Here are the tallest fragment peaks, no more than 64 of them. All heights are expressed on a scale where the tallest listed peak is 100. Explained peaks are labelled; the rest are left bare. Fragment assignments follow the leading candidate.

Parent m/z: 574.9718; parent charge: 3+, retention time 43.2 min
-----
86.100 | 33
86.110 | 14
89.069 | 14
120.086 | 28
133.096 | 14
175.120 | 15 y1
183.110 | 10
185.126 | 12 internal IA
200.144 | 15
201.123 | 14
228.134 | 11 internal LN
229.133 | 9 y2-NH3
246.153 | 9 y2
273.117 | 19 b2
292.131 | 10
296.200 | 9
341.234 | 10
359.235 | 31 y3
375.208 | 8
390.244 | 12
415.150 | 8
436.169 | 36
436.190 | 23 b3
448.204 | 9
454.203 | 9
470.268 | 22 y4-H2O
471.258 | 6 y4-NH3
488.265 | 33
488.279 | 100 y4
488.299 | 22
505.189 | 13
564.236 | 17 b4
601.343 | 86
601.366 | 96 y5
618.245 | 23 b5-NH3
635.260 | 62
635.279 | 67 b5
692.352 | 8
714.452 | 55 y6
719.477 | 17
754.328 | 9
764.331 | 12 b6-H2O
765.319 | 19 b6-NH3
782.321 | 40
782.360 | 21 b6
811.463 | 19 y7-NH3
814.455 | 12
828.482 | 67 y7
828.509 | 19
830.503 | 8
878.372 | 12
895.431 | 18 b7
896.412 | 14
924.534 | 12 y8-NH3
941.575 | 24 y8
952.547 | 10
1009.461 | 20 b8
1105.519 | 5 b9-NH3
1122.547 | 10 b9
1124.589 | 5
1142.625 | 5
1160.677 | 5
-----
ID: (+57.02)-TNYQAFLNLLEIAR (tentative)

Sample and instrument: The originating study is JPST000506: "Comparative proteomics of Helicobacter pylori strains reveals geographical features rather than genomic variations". Sample details: organism: Helicobacter pylori. Protein digestion was performed with trypsin.